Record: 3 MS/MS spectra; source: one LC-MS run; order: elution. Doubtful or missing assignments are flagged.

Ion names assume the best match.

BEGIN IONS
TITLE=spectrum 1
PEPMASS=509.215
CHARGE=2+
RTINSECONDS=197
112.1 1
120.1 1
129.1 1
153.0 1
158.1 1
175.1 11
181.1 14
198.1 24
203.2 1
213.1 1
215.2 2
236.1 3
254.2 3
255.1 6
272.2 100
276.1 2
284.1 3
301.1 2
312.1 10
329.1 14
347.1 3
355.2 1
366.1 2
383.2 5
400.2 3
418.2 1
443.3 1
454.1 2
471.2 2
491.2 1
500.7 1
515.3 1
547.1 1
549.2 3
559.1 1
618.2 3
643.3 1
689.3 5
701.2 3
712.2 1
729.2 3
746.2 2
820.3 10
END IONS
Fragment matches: none made
Possible sequences: no reliable match

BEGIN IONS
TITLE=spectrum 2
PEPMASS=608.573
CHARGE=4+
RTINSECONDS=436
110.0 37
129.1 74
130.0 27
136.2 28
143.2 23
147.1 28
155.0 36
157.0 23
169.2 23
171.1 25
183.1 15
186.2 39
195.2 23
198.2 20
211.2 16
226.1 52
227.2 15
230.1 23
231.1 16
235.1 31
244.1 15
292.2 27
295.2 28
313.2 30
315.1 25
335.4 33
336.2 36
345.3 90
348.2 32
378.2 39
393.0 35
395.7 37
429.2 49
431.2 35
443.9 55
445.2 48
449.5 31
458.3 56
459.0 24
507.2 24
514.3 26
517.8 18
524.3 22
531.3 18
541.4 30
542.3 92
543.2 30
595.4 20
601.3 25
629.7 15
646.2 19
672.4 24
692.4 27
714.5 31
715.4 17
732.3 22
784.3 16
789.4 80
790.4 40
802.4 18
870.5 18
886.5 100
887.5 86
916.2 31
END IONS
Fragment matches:
147.1 → y(1)
345.3 → y(3)
458.3 → y(4)
595.4 → y(5)
692.4 → y(6)
789.4 → y(7)
886.5 → y(8)
714.5 → y(14)^2
211.2 → b(2)
672.4 → b(7)
870.5 → b(19)^2
129.1 → y(1)-H2O
183.1 → a(2)
531.3 → a(6)
230.1 → y(2)-H2O or y(4)^2
110.0 → immonium H
790.4 → y(7) iso1
Possible sequences:
1. LPGHGPLSSSAPGASTQPPPHLPTK [highly likely]
Modified residues: none
Order not fixed by the main ion series: L1-P2, G3-L7, S8-A11, P12-Q17, P23-T24

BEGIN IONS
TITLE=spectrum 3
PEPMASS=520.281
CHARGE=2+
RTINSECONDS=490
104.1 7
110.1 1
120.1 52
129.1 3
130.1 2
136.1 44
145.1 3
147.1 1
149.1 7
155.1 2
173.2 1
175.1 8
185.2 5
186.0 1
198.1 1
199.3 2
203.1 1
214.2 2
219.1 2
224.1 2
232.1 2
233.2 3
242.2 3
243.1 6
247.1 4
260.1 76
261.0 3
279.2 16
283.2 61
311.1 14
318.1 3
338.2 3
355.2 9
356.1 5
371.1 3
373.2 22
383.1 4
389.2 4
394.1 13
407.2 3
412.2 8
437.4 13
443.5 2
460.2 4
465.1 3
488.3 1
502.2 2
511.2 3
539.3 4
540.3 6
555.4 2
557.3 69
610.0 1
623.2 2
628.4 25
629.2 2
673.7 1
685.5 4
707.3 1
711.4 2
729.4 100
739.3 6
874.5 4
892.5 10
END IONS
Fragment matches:
175.1 → y(1)
460.2 → y(4)
557.3 → y(5)
279.2 → y(5)^2
628.4 → y(6)
729.4 → y(7)
892.5 → y(8)
311.1 → b(2)
412.2 → b(3)
539.3 → y(5)-H2O
540.3 → y(5)-NH3
874.5 → y(8)-H2O
394.1 → b(3)-H2O
465.1 → b(4)-H2O
283.2 → a(2)
136.1 → immonium Y
Possible sequences:
1. FYTAPTAIR [highly likely]
Modified residues: none
Order not fixed by the main ion series: T6-I8

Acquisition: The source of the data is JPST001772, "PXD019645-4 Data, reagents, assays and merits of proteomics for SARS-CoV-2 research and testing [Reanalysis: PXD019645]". Enzyme: trypsin. Instrument for these spectra: Orbitrap Fusion Lumos. Fragment m/z values are accurate only to about 0.5.